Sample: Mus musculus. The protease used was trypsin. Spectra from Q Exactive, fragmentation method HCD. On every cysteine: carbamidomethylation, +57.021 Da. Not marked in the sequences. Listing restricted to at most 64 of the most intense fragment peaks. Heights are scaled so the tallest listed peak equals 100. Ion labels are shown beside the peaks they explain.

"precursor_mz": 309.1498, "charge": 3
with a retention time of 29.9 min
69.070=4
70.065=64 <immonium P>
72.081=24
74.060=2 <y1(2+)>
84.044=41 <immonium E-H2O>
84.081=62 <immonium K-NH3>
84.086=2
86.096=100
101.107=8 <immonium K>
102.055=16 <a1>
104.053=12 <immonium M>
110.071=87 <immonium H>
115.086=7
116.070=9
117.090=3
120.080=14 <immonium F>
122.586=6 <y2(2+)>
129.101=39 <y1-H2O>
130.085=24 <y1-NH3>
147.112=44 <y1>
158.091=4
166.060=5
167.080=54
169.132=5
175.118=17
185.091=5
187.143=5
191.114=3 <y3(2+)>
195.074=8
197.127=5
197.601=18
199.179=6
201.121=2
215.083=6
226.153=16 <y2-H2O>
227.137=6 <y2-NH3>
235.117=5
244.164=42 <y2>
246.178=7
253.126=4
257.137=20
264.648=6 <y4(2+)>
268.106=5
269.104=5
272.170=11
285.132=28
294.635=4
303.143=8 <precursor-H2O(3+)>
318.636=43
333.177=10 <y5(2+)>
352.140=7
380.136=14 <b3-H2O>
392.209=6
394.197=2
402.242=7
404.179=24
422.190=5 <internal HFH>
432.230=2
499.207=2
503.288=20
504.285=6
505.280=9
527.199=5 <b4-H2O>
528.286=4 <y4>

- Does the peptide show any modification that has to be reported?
  No, there is none to report.

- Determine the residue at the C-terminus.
  Lysine (K)

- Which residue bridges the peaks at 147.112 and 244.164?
  The observed gap, 97.052, agrees with the residue mass of proline (P), 97.053.

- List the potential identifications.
  EMHFHPK
Est. probability: 0.99
Other candidates: none close

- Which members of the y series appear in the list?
  y1, y2, y3, y4 and y5.

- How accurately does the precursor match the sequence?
  By calculation the m/z is 309.1498, which means an error of 0.0 ppm.

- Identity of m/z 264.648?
  Ion y4(2+) is the peak at m/z 264.648: the last 4 residues (FHPK), charge 2+.